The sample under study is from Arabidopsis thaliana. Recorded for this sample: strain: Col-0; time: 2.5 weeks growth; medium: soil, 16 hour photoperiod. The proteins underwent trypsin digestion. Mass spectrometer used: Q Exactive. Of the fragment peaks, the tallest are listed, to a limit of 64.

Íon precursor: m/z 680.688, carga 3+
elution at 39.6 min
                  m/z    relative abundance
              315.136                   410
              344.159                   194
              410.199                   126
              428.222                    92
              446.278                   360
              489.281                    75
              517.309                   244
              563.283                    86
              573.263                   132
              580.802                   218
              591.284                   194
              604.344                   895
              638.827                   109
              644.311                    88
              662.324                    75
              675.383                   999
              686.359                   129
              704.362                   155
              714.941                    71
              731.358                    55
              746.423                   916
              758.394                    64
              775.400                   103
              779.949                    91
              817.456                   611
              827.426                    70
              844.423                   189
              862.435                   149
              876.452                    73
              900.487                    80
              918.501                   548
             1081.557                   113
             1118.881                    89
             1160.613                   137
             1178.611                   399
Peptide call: EGQIYLASPYTAAASALTGR (confidence 0.99)
PTMs: none
Elemental formula: C90H142N24O30
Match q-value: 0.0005
Precursor neutral mass: 2039.042 Da
Explained peaks: 446.278 y4; 517.309 y5; 604.344 y6; 675.383 y7; 746.423 y8; 817.456 y9; 918.501 y10; 1081.557 y11; 1178.611 y12; 428.222 b4; 591.284 b5; 704.362 b6; 775.400 b7; 862.435 b8; 900.487 y10-H2O; 1160.613 y12-H2O; 580.802 y12-H2O^2+; 410.199 b4-H2O; 573.263 b5-H2O; 686.359 b6-H2O; 844.423 b8-H2O; 563.283 a5